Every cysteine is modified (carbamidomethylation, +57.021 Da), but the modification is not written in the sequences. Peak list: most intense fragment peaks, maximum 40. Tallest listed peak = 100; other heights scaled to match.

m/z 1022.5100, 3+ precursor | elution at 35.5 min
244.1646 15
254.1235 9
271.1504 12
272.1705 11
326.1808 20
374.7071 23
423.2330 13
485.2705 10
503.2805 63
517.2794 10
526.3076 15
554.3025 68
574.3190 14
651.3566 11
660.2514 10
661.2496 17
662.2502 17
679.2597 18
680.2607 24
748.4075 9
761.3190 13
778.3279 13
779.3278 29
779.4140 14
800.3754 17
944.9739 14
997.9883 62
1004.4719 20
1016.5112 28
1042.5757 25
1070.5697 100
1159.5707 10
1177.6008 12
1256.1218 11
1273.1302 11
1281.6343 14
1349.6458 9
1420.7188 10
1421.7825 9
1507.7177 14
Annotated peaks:
- 1070.5697: b10
- 554.3025: b5
- 503.2805: y5
- 997.9883: y21^2
- 1016.5112: precursor-NH3^3
- 1042.5757: a10
- 374.7071: b7^2
- 326.1808: b6^2
- 526.3076: a5
- 574.3190: y6
- 1507.7177: y16
- 779.4140: b15^2
- 1281.6343: b26^2
- 423.2330: b8^2
- 271.1504: b2
- 1177.6008: y12
- 651.3566: b6
- 1256.1218: y26^2
- 1273.1302: b26-NH3^2
- 485.2705: y5-H2O
- 254.1235: b2-NH3
- 748.4075: b7
- 1349.6458: y14
Shortlist: {"NRPSVPPPPQPPGVHSAGDSSLTNTAPTASK as its M+1 isotope": 0.90}
Modified residues: none
Elemental formula: C131H210N40O45
Monoisotopic mass: 3063.5374 Da

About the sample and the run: Organism of origin: Homo sapiens. The sample: strain: HEK293; material: cells; extract: total proteome; method: SILAC labelling; fraction: 12. Enzyme used for proteolysis: trypsin. The experiment used HCD for fragmentation.